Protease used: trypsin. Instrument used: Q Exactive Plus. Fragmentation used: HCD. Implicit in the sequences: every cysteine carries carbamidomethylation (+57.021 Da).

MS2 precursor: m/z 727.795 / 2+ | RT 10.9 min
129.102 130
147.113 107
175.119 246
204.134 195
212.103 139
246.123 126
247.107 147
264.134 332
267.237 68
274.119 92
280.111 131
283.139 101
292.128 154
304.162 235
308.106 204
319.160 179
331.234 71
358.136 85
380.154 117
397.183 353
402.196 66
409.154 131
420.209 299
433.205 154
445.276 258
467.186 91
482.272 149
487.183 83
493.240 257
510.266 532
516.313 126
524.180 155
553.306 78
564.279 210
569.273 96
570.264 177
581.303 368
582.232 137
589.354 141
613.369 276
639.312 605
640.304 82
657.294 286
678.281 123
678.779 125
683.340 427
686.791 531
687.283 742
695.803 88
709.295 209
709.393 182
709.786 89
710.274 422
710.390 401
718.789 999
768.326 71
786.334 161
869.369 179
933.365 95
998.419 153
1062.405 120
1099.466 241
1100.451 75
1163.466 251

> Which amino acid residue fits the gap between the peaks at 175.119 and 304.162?
The residue mass of glutamate (E) is 129.043, which matches the gap of 129.043.

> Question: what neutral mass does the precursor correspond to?
The expression (m/z − 1.00728) × 2 evaluates to 1453.575 Da.

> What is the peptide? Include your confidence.
QYTEM(ox)ESHEER [99%]

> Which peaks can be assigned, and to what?
718.79: precursor-H2O(2+)
264.13: a2
657.29: y5
1163.47: y9
175.12: y1
1099.47: y9-CH4SO
304.16: y2
869.37: y7-CH4SO
570.26: y4
786.33: y6
433.21: y3
292.13: b2
998.42: y8-CH4SO
582.23: y9(2+)
1062.41: y8
933.37: y7
274.12: b2-H2O
467.19: y7(2+)
768.33: y6-H2O

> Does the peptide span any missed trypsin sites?
The peptide contains none.

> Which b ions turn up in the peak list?
b2.

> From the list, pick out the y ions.
y1, y2, y3, y4, y5, y6, y7, y8 and y9.

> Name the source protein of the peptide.
Coatomer subunit delta (AXG93_3810s1120, A0A176VDM9), residues 258 to 268 (other genes whose proteins hold it: 1).